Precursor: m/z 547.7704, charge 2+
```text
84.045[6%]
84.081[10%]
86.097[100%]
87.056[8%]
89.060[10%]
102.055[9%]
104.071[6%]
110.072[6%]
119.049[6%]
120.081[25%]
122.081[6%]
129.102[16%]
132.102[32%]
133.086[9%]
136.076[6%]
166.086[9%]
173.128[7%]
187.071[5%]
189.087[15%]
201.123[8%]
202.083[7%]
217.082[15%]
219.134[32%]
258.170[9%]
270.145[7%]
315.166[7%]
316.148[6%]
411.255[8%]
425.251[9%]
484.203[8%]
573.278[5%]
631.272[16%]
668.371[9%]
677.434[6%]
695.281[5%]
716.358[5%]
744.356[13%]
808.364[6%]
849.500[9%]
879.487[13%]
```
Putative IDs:
- EEKDFLNSL (prob. 90%)
Modifications: none
Molecular formula: C48H75N11O18
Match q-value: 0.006
From protein: Ubiquitin carboxyl-terminal hydrolase 1 (USP1, O94782)
Location: 759-767
Neutral mass: 1093.526 Da
Order taken from the database: E1-N7
Interpreted peaks:
imm. E-H2O 84.045
imm. K-NH3 84.081
imm. L/I 86.097
imm. N 87.056
a_1+ 102.055
imm. F 120.081
y_1+ 132.102
y_2-H2O+ 201.123
int NS 202.083
y_2+ 219.134
y_3-H2O+ 315.166
y_3-NH3+ 316.148
b_4-H2O+ 484.203
b_5-H2O+ 631.272
b_6-H2O+ 744.356

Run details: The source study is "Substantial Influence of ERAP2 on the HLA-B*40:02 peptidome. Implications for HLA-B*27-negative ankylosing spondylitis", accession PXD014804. Sample origin: Homo sapiens. No protease digestion was performed before the peptides were measured. The fragmentation method was HCD, and the measurements were made on Q Exactive.